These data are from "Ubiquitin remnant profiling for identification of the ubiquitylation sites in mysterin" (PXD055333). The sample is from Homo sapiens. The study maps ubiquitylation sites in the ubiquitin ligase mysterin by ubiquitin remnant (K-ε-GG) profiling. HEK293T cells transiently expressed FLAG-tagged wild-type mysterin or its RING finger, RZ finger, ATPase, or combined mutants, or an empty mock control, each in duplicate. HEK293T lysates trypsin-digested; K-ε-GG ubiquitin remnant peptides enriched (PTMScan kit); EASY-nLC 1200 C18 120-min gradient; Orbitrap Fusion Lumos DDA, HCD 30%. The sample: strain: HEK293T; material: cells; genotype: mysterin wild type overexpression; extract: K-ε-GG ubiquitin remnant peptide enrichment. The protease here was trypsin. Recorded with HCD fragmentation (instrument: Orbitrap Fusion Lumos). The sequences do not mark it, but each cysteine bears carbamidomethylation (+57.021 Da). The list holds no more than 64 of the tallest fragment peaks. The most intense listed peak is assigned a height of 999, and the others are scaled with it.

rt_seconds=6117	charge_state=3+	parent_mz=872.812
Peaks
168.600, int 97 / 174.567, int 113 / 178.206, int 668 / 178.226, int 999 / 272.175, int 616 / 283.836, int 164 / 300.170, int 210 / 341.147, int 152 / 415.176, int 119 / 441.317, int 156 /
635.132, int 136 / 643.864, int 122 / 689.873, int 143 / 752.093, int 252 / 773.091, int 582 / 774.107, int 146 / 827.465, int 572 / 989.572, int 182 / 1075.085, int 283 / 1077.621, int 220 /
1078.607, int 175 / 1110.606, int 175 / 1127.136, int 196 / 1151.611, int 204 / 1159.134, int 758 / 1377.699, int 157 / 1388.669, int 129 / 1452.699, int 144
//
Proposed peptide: WLPAGDALLQM[Oxidation]ITIHLPSPVTAQK
Match confidence: 60%
Neutral mass: 2615.414 Da
Annotation:
1159.134	y22 2+
272.175	a2
773.091	y22 3+
827.465	y8
1075.085	y20 2+
300.170	b2
1127.136	y22-CH4SO 2+
1110.606	y21 2+
1078.607	y21-CH4SO 2+
341.147	internal-PAGD